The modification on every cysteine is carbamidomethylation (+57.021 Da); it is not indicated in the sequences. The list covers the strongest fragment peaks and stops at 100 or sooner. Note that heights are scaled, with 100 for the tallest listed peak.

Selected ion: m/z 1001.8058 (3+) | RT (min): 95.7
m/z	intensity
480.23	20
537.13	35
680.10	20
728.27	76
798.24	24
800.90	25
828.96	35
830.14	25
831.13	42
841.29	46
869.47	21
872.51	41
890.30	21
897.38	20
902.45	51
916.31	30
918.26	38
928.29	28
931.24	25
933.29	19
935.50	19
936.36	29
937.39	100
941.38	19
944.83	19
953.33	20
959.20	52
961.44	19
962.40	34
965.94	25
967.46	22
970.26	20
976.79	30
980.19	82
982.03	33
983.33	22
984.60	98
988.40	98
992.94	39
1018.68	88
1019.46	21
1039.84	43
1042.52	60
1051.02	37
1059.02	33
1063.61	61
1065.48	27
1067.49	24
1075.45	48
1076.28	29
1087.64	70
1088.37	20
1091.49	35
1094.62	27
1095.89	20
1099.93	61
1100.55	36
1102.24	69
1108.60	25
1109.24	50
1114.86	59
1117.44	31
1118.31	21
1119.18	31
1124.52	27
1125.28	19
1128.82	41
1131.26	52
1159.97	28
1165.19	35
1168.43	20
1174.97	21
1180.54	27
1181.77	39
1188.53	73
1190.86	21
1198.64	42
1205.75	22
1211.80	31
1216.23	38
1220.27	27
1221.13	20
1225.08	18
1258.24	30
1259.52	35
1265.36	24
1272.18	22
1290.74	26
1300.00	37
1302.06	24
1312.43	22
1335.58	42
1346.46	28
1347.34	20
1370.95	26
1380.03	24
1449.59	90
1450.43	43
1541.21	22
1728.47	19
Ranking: no confident match
Observed mass: 3002.396 Da

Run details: Digestion: trypsin. Peptides were fragmented with CID. Fragment masses are of low resolution, good to about 0.5 m/z.